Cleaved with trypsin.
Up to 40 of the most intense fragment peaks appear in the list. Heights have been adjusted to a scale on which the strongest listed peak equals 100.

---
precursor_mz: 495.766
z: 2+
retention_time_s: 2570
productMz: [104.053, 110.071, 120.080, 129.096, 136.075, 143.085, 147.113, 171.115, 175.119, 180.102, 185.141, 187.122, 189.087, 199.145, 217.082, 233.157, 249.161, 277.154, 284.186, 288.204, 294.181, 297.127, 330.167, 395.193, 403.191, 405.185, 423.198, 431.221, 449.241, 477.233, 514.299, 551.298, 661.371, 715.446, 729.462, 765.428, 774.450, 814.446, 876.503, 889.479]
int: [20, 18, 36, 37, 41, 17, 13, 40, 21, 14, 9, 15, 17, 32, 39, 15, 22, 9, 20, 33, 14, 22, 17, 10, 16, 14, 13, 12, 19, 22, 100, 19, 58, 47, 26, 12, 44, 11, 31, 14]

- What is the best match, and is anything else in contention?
  TDLFPEIR
Confidence: very strong
Not ruled out: none in contention

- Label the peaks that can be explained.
  175.119 -> y1, 288.204 -> y2, 514.299 -> y4, 661.371 -> y5, 774.450 -> y6, 889.479 -> y7, 217.082 -> b2, 330.167 -> b3, 477.233 -> b4, 189.087 -> a2, 449.241 -> a4, 120.080 -> Imm-F

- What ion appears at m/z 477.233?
  At m/z 477.233 the ion is b4, which denotes the first 4 residues (TDLF), charge 1+.